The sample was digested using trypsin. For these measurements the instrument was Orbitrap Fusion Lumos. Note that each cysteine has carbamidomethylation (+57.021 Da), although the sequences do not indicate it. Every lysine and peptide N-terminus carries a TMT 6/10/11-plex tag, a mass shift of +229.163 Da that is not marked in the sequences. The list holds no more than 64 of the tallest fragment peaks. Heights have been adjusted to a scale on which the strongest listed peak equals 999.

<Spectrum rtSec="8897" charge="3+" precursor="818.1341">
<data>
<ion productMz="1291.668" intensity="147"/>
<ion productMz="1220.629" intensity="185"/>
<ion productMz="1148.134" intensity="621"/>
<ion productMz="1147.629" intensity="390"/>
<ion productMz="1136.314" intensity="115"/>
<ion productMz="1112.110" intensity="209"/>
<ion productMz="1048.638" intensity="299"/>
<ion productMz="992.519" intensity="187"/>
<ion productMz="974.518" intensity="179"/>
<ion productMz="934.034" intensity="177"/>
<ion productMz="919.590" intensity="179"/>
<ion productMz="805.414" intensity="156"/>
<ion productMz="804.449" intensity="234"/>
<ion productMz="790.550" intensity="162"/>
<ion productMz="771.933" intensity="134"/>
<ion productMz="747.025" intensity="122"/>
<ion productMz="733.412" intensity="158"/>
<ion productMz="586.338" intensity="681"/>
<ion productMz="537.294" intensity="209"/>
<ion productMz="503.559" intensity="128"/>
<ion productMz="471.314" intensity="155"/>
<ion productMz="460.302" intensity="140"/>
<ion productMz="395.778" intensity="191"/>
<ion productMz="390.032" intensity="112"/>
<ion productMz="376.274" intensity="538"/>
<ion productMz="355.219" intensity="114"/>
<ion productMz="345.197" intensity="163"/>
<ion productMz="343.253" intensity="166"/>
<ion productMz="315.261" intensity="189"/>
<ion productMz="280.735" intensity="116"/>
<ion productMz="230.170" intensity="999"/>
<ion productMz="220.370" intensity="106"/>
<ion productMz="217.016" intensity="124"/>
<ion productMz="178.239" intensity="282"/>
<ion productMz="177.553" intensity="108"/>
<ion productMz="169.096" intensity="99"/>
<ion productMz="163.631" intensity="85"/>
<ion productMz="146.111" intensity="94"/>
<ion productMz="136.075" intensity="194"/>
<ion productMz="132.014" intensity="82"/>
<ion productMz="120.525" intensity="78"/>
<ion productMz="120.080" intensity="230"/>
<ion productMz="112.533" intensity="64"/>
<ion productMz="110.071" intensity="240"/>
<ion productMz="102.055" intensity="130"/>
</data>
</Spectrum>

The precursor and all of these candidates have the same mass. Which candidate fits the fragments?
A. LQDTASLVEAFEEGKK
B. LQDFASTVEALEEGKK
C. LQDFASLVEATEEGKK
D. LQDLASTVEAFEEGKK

Which one? B, LQDFASTVEALEEGKK.

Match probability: 99%
Assignments:
imm E: 102.055
imm F: 120.080
whole tag: 230.170
a1: 315.261
b1: 343.253
y1: 376.274
y3²⁺: 395.778
y4²⁺: 460.302
b2: 471.314
b3: 586.338
b4: 733.412
y3: 790.550
b5: 804.449
y4: 919.590
y13²⁺: 934.034
b7-H2O: 974.518
b7: 992.519
y5: 1048.638
b9: 1220.629
b10: 1291.668